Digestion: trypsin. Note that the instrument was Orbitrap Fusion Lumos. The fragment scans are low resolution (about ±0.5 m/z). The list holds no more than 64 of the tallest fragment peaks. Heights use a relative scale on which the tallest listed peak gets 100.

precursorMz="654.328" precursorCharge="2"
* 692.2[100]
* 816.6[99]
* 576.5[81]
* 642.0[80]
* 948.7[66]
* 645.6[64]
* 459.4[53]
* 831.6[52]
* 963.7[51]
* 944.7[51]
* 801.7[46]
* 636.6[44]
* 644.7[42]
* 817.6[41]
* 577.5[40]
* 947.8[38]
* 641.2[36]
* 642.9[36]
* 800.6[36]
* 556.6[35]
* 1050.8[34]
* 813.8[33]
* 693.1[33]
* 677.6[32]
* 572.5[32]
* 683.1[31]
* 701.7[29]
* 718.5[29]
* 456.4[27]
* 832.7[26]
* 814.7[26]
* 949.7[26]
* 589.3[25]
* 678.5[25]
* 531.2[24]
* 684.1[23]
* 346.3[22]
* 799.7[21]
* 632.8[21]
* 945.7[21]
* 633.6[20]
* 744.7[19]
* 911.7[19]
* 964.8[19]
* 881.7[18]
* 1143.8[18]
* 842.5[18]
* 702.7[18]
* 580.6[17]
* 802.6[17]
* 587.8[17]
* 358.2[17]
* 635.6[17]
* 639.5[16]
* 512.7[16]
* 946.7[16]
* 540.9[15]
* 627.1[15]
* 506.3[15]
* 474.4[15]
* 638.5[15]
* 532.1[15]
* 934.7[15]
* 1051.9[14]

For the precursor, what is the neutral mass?
By the relation M = (m/z − 1.00728) × 2, M is 1306.641 Da.

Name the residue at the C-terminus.
Lysine, K.

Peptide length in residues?
The peptide has 12 residues.

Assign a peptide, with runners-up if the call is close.
EGASFDEILQAK
ID confidence: 0.99

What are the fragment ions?
- 346.3: y3
- 459.4: y4
- 572.5: y5
- 589.3: b6-18
- 645.6: precursor-18^2
- 701.7: y6
- 718.5: b7-18
- 816.6: y7
- 817.6: y7+i
- 963.7: y8
- 964.8: y8+i
- 1050.8: y9
- 1051.9: y9+i
- 1143.8: b11-18

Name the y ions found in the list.
y3, y4, y5, y6, y7, y8 and y9.

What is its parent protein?
Uncharacterized protein (SELMODRAFT_142637, D8R0J7), residues 25 to 36; the same sequence is also encoded elsewhere (other genes: 1).

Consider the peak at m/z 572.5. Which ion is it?
What appears at m/z 572.5 is y5, namely the last 5 residues (ILQAK), charge 1+.

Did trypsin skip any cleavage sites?
Missed sites: 0.